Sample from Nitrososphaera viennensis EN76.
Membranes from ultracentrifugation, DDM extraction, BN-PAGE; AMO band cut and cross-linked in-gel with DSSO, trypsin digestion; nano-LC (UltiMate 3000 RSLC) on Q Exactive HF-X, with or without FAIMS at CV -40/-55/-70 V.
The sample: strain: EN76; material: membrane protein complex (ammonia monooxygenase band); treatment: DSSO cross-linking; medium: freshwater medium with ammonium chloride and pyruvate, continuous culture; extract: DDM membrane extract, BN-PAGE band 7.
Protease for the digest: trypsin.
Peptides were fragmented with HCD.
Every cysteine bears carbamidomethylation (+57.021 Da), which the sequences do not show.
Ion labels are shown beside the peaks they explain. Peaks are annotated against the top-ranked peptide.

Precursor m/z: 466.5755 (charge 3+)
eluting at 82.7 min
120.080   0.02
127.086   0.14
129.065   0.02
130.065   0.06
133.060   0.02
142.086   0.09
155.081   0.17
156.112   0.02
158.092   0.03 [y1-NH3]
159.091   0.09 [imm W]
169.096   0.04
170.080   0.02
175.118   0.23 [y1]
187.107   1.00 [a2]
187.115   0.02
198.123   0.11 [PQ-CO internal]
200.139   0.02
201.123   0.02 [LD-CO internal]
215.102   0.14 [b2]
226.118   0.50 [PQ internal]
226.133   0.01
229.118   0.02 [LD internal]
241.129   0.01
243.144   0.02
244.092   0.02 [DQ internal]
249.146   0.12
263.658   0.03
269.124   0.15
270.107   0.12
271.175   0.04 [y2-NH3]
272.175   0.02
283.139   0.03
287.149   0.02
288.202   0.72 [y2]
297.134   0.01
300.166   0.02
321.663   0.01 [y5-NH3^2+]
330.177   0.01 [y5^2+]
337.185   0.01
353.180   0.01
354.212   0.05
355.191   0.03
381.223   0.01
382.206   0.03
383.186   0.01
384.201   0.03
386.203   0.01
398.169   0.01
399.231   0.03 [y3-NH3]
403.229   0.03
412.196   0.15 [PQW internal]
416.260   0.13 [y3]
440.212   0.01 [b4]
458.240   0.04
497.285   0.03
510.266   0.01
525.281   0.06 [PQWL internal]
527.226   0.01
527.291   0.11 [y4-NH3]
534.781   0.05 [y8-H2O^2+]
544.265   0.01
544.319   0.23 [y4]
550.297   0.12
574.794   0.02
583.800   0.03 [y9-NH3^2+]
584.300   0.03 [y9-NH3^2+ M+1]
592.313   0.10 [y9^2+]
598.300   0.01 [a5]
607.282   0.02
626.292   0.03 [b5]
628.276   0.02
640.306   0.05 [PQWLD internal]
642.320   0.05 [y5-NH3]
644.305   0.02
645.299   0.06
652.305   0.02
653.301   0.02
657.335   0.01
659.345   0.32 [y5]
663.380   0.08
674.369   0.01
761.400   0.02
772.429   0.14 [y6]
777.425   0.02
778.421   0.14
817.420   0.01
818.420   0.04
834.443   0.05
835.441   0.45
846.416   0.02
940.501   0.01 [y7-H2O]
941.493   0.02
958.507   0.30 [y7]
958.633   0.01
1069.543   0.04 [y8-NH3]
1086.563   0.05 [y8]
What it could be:
* DVPQWLDQQIR (99%)
Chemical formula: C62H96N18O19 | Calculated mass: 1396.7099 Da | Mass error: -3.7 ppm | Explained intensity: 64% | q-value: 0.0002 | Protein match: Uncharacterized protein (NVIE_005910, A0A060HGU1) | Location: 650-660 | Observed mass: 1396.705 Da